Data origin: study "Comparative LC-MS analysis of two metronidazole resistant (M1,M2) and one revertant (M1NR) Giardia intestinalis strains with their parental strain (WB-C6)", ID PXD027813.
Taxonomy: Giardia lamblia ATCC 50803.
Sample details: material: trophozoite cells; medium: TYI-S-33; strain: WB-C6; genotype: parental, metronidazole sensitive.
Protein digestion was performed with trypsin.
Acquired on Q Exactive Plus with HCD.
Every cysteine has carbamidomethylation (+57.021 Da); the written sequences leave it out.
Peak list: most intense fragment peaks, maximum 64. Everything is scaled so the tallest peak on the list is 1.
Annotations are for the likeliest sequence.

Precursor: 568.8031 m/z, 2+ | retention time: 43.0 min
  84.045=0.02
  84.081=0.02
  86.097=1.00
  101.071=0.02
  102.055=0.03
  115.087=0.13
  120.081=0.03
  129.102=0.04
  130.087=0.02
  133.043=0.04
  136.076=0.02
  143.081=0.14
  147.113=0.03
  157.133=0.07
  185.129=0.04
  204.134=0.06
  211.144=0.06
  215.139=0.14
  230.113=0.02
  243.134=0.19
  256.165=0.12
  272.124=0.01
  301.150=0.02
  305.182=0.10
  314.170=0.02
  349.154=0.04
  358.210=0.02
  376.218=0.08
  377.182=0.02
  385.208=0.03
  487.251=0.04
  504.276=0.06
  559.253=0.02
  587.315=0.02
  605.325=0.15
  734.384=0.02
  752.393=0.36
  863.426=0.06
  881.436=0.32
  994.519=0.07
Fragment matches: 147.113 = y1 +K | 204.134 = y2 +G | 305.182 = y3 +T | 376.218 = y4 +A | 504.276 = y5 +Q | 605.325 = y6 +T | 752.393 = y7 +F | 881.436 = y8 +E | 994.519 = y9 +I | 143.081 = b2 +AA | 256.165 = b3 +I | 385.208 = b4 +E | 129.102 = y1-H2O | 130.087 = y1-NH3 | 358.210 = y4-H2O | 487.251 = y5-NH3 | 587.315 = y6-H2O | 734.384 = y7-H2O | 863.426 = y8-H2O | 115.087 = a2 | 157.133 = AI-CO internal | 185.129 = AI internal | 215.139 = IE-CO internal | 230.113 = TQ internal | 243.134 = IE internal | 301.150 = TQA internal | 314.170 = AIE internal | 377.182 = FTQ internal | 84.045 = immonium E-H2O | 84.081 = immonium K-NH3 | 86.097 = immonium L/I | 101.071 = immonium Q | 102.055 = immonium E | 120.081 = immonium F
Sequence: AAIEFTQATGK (prob. 99%)
Formula: C50H81N13O17 | Calculated monoisotopic mass: 1135.5873 Da | Precursor mass error: +3.8 ppm | Bond coverage: 9 of 10 | Observed mass: 1135.592 Da | Stretches of unproven order: none